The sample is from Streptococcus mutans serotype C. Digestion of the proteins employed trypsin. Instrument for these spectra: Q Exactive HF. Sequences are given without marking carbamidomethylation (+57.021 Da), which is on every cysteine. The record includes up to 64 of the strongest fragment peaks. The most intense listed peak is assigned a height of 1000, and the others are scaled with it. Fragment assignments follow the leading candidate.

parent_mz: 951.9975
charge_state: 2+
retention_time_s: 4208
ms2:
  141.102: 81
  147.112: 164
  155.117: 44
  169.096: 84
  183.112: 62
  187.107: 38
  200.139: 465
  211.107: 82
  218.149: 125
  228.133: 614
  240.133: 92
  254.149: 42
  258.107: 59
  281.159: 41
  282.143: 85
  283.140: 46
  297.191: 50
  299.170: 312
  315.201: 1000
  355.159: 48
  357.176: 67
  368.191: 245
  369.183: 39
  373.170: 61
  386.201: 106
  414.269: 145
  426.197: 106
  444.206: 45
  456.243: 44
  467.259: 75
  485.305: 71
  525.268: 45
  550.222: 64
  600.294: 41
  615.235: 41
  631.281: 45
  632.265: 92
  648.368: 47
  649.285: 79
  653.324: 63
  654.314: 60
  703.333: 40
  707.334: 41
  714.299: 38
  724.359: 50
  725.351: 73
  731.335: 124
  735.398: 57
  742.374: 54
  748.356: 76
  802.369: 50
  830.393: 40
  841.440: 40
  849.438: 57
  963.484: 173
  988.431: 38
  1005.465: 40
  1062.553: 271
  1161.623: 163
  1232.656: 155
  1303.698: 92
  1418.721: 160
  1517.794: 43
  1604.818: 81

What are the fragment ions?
[(147.112, "y1"), (218.149, "y2"), (315.201, "y3"), (414.269, "y4"), (485.305, "y5"), (648.368, "y6"), (735.398, "y7"), (849.438, "y8"), (963.484, "y9"), (1062.553, "y10"), (1161.623, "y11"), (1232.656, "y12"), (1303.698, "y13"), (1418.721, "y14"), (1517.794, "y15"), (1604.818, "y16"), (228.133, "b2"), (299.170, "b3"), (386.201, "b4"), (600.294, "b6"), (742.374, "b8"), (841.440, "b9"), (297.191, "y3-H2O"), (211.107, "b2-NH3"), (281.159, "b3-H2O"), (282.143, "b3-NH3"), (368.191, "b4-H2O"), (467.259, "b5-H2O"), (653.324, "b7-H2O"), (724.359, "b8-H2O"), (200.139, "a2"), (141.102, "PA-CO internal"), (169.096, "PA internal"), (187.107, "SV internal"), (258.107, "DAA internal"), (357.176, "VDAA internal"), (373.170, "ASVD internal")]

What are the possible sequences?
- NLASVDAAVVNNSYAVPAK (confident, 99%)